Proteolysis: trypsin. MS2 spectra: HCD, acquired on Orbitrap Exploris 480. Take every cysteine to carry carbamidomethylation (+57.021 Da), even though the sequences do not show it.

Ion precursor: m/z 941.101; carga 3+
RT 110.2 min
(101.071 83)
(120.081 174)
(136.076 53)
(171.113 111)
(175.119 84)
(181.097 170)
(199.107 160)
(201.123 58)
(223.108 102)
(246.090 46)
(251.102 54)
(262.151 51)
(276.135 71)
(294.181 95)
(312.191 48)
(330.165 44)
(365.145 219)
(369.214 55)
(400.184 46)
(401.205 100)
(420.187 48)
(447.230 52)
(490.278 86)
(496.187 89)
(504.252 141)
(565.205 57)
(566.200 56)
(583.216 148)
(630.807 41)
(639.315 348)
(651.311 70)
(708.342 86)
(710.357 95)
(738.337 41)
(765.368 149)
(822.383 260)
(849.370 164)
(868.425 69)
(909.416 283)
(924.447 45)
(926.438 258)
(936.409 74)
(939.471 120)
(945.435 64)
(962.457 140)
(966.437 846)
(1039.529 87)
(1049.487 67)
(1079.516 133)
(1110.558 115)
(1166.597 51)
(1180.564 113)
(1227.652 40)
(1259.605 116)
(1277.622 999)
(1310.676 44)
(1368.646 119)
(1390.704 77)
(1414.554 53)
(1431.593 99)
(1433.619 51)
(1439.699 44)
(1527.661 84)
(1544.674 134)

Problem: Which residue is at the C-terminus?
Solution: R, arginine.

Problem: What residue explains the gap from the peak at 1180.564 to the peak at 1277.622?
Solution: Difference 97.058, in line with proline (P) (residue mass 97.053).

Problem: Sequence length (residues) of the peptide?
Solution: The peptide is 28 residues long.

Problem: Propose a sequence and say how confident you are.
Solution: SYNMSPTSNSSFQIPTIGSGGGFGGQSR
Match probability: 99%

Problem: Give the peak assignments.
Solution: 175.119: y1, 262.151: y2, 447.230: y4, 504.252: y5, 708.342: y7, 765.368: y8, 822.383: y9, 909.416: y10, 966.437: y11, 1079.516: y12, 1180.564: y13, 1277.622: y14, 639.315: y14^2, 1390.704: y15, 251.102: b2, 365.145: b3, 496.187: b4, 583.216: b5, 1431.593: b13, 1544.674: b14, 1259.605: y14-H2O, 630.807: y14-NH3^2, 868.425: y18-NH3^2, 565.205: b5-H2O, 1414.554: b13-NH3, 223.108: a2, 171.113: int(IG), 181.097: int(PT-H2O), 199.107: int(PT), 246.090: int(NM), 276.135: int(FQ), 294.181: int(IPT-H2O), 312.191: int(IPT), 369.214: int(PTIG), 400.184: int(PTSN), 101.071: imm. Q, 120.081: imm. F, 136.076: imm. Y